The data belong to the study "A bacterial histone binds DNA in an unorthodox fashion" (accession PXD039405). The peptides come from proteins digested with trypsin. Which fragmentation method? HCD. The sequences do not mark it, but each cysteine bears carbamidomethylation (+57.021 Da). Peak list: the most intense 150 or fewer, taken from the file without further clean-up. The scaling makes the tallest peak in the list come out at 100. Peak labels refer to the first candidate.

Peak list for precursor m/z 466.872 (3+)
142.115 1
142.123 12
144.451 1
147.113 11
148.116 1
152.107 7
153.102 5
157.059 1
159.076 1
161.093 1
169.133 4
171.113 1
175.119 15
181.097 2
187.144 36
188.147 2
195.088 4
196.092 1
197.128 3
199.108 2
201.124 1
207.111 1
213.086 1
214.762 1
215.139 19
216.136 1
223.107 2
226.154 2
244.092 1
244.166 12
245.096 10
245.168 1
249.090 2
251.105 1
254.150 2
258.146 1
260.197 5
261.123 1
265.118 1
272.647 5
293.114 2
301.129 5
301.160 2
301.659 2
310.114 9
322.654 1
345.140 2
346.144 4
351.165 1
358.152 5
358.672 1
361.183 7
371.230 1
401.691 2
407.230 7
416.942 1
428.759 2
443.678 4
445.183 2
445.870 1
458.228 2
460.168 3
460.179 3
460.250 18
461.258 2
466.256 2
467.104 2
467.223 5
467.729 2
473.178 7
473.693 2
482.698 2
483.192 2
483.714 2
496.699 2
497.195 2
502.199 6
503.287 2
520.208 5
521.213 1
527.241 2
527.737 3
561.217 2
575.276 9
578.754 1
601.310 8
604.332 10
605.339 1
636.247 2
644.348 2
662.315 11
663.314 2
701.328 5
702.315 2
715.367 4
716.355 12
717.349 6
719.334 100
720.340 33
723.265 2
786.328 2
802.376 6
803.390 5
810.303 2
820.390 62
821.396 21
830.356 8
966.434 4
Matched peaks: 147.113 [y1 +K], 244.166 [y2 +P], 407.230 [y3 +Y], 272.647 [y4++ +H], 601.310 [y5 +G], 301.160 [y5++], 358.672 [y6++ +D], 966.434 [y8 +SY], 483.714 [y8++], 527.241 [y9++ +S], 245.096 [b2 +PM[Oxidation]], 346.144 [b3 +T], 520.208 [b5 +SS], 496.699 [b9++], 226.154 [y2-H2O], 181.097 [b2-CH4SO], 502.199 [b5-H2O], 148.116 [y1 M+1], 245.168 [y2 M+1], 497.195 [b9++ M+1], 521.213 [b5 M+1]
Plausible peptides:
1) PM[Oxidation]TSSYDGHYPK (90%)
Chemical formula: C61H87N15O21S; Monoisotopic mass: 1397.5922 Da; Protein match: ATP-dependent RNA helicase (rhlB, Q6MHS8)